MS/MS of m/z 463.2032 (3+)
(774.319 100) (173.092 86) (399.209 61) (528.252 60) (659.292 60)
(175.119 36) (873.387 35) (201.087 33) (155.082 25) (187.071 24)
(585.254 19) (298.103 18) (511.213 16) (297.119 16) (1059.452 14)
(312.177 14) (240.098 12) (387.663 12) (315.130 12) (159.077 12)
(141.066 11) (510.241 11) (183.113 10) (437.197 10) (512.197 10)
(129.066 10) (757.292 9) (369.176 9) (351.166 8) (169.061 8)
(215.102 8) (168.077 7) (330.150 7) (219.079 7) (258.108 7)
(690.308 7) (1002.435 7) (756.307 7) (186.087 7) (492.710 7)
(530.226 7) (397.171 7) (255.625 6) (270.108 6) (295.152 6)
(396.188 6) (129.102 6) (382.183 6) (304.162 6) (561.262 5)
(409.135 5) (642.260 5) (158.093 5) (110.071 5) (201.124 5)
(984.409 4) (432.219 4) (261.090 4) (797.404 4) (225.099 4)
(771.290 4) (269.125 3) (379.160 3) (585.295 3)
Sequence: AEQGEVDMESHR 99%
Modified residues: none; Chemical formula: C54H86N18O23S; Calculated mass: 1386.5834 Da; Error: +3.2 ppm; Intensity explained: 78%; Bonds covered: 10 of 11; Protein: CD99 antigen (CD99, P14209)
Assignments: 175.119 y1, 312.177 y2, 399.209 y3, 528.252 y4, 659.292 y5, 330.150 y5²⁺, 774.319 y6, 387.663 y6²⁺, 873.387 y7, 437.197 y7²⁺, 1002.435 y8, 1059.452 y9, 530.226 y9²⁺, 201.087 b2, 158.093 y1-NH3, 295.152 y2-NH3, 382.183 y3-NH3, 510.241 y4-H2O, 255.625 y4-H2O²⁺, 642.260 y5-NH3, 756.307 y6-H2O, 757.292 y6-NH3, 492.710 y8-H2O²⁺, 585.254 y10-H2O²⁺, 173.092 a2, 159.077 internal GE-CO, 169.061 internal GE-H2O, 186.087 internal QG, 187.071 internal GE, 215.102 internal VD, 225.099 internal SH, 240.098 internal EQ-H2O, 258.108 internal EQ, 261.090 internal ME, 297.119 internal EQG-H2O, 315.130 internal EQG, 110.071 H immonium

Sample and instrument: The material is from Homo sapiens. The sample: clinical group: histologically normal; time: adult; material: B cells; extract: basic reversed-phase peptide fractionation; method: basic reversed-phase fractionation, LTQ Orbitrap Elite; fraction: 09. Fragmentation method: HCD.